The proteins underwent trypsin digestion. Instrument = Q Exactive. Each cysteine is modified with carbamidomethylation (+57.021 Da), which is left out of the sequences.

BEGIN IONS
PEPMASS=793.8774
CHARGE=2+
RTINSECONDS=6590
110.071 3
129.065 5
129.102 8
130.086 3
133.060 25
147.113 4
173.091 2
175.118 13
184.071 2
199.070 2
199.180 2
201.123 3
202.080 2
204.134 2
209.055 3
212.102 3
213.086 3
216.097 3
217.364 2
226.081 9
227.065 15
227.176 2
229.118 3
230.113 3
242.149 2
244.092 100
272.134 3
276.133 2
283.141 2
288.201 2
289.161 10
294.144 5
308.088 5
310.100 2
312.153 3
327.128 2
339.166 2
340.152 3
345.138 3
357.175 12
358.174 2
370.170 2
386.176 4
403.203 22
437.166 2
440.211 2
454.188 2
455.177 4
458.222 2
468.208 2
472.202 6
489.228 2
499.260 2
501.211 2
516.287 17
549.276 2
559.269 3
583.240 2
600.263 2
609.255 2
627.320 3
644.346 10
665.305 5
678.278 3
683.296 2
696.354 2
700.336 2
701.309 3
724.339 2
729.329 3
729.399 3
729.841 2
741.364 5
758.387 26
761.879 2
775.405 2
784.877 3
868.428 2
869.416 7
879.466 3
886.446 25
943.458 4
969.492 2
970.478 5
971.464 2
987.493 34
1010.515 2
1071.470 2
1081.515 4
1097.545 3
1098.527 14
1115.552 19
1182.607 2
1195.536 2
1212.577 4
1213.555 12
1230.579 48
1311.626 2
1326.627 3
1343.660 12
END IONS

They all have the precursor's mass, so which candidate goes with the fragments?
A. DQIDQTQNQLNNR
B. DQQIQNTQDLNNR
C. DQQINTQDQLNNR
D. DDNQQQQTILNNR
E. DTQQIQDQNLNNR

Best fit: A
b and y ions that find a matching peak: 17 for A, 7 for B, 9 for C, 5 for D and 7 for E.

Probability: 99%
Marked peaks: {"175.118": "y1+", "289.161": "y2+", "403.203": "y3+", "516.287": "y4+", "644.346": "y5+", "758.387": "y6+", "886.446": "y7+", "987.493": "y8+", "1115.552": "y9+", "1230.579": "y10+", "1343.660": "y11+", "244.092": "b2+", "357.175": "b3+", "472.202": "b4+", "600.263": "b5+", "701.309": "b6+", "1071.470": "b9+", "272.134": "y2-NH3+", "386.176": "y3-NH3+", "499.260": "y4-NH3+", "627.320": "y5-NH3+", "741.364": "y6-NH3+", "869.416": "y7-NH3+", "1097.545": "y9-H2O+", "1098.527": "y9-NH3+", "549.276": "y9-H2O++", "1212.577": "y10-H2O+", "1213.555": "y10-NH3+", "1326.627": "y11-NH3+", "226.081": "b2-H2O+", "227.065": "b2-NH3+", "339.166": "b3-H2O+", "340.152": "b3-NH3+", "454.188": "b4-H2O+", "455.177": "b4-NH3+", "683.296": "b6-H2O+", "216.097": "a2+", "784.877": "p-H2O++", "201.123": "int ID-CO", "212.102": "int QT-H2O", "229.118": "int ID", "230.113": "int QT", "242.149": "int QI", "327.128": "int DQT-H2O", "345.138": "int DQT", "458.222": "int IDQT"}